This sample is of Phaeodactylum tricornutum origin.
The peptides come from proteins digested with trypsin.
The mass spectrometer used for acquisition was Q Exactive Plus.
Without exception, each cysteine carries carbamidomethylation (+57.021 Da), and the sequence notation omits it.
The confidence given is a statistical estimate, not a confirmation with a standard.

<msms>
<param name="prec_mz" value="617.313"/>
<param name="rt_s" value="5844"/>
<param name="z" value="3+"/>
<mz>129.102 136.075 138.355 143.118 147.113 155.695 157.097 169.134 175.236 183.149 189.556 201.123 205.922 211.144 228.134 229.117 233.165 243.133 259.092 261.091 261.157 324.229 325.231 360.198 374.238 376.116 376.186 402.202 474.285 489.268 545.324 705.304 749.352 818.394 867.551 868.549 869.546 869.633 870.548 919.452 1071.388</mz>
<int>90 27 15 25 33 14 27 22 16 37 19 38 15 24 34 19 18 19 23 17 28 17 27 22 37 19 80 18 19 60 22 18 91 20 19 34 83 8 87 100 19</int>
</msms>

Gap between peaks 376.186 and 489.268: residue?
Observed 113.082, residue mass 113.084, matched to leucine or isoleucine (L/I).

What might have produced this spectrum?
IFDIEEAIGLMEDLNK (secure)

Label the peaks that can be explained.
147.113,y(1)+
374.238,y(3)+
749.352,y(6)+
919.452,y(8)+
261.157,b(2)+
376.186,b(3)+
489.268,b(4)+
818.394,b(7)+
129.102,y(1)-H2O+
233.165,a(2)+
376.116,int MED

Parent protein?
Glutathione S-transferase (PTTT1_LOCUS40471, A0A8J9XAF6), residues 89 to 104.

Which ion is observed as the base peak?
Identity of m/z 919.452: y(8)+ - the last 8 residues (GLMEDLNK), charge 1+.

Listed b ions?
b2, b3, b4 and b7.